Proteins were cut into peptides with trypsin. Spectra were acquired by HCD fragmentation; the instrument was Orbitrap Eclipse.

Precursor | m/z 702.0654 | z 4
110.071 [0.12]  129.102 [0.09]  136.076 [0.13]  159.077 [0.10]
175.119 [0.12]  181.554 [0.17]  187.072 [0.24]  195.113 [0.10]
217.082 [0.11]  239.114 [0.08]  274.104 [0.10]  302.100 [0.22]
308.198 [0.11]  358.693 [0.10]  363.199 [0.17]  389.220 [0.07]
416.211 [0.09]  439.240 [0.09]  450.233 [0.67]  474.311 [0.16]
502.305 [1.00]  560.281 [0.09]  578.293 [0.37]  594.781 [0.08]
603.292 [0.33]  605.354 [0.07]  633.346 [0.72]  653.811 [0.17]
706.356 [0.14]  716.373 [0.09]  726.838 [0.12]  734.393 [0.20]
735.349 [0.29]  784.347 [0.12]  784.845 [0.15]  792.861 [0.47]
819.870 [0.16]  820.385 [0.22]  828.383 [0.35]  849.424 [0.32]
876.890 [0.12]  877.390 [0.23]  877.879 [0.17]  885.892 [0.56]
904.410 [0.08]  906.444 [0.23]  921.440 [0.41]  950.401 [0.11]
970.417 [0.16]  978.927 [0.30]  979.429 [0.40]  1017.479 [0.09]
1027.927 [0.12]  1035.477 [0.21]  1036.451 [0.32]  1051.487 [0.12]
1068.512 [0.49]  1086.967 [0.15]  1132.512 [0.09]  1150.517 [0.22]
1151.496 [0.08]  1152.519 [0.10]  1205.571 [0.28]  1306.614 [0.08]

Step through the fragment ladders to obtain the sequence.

Precursor record: m/z 702.0654 | charge 4+ | neutral mass 2804.232 Da.

y series, read from the C-terminus, beginning at water plus a proton (19.018):
y1 175.119: +156.101 = R
y3 363.199: +188.080 = possibly G + M, or S + T
y4 450.233: +87.034 = S
y5 578.293: +128.060 = Q
y6 706.356: +128.063 = Q
y7 820.385: +114.029 = N
y8 921.440: +101.055 = T
y9 1068.512: +147.072 = F
y10 1205.571: +137.059 = H
y11 1306.614: +101.043 = T
Final y -> MH+: 1498.63 = a gap, not read here

b series from the N-terminal end, starting value H+ (1.007):
b2 195.113: +194.106 = maybe P + P
b4 389.220: +194.107 = maybe P + P
b5 502.305: +113.085 = L/I
b6 633.346: +131.041 = M
b7 734.393: +101.047 = T
b8 849.424: +115.031 = D
b9 906.444: +57.020 = G
b10 1035.477: +129.033 = E
b11 1150.517: +115.040 = D

The complement of y 1306.614 lies 349.12 from b 1150.517: a gap, not read here

Result: [194.106][194.107]LMTDGED[349.12]THFTNQQS[188.080]R, incomplete where a mass is shown. Leu and Ile weigh the same, so both are written L.

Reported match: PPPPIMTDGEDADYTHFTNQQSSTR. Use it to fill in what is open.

The gap of 194.106 is PP, calculated 194.106.
The gap of 194.107 is PP, calculated 194.106.
The gap of 349.12 is ADY, calculated 349.127.
The gap of 188.080 is ST, calculated 188.080.
The peptide's calculated mass is 2804.235 Da.

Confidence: confident, 99%
Fragment ions: {"imm. H": 110.071, "imm. Y": 136.076, "internal GE-CO": 159.077, "y1": 175.119, "internal GE": 187.072, "b2": 195.113, "internal TD": 217.082, "internal TH": 239.114, "internal TDG": 274.104, "internal DGE": 302.100, "internal PPI": 308.198, "y3": 363.199, "b4": 389.220, "internal PPIM": 439.240, "y4": 450.233, "a5": 474.311, "b5": 502.305, "y5-H2O": 560.281, "y5": 578.293, "y10-NH3²⁺": 594.781, "y10²⁺": 603.292, "a6": 605.354, "b6": 633.346, "y11²⁺": 653.811, "y6": 706.356, "b7-H2O": 716.373, "y12-NH3²⁺": 726.838, "b7": 734.393, "y12²⁺": 735.349, "y13-NH3²⁺": 784.347, "y13-NH3²⁺ iso1": 784.845, "y13²⁺": 792.861, "y14-NH3²⁺": 819.870, "y7": 820.385, "y14²⁺": 828.383, "b8": 849.424, "y15-H2O²⁺": 876.890, "y15-NH3²⁺": 877.390, "y15²⁺": 885.892, "y8-NH3": 904.410, "b9": 906.444, "y8": 921.440, "y16²⁺": 950.401, "y17-NH3²⁺": 970.417, "y17²⁺": 978.927, "y17²⁺ iso1": 979.429, "b10-H2O": 1017.479, "y18-NH3²⁺": 1027.927, "b10": 1035.477, "y18²⁺": 1036.451, "y9-NH3": 1051.487, "y9": 1068.512, "y19²⁺": 1086.967, "b11-H2O": 1132.512, "b11": 1150.517, "y10": 1205.571, "y11": 1306.614}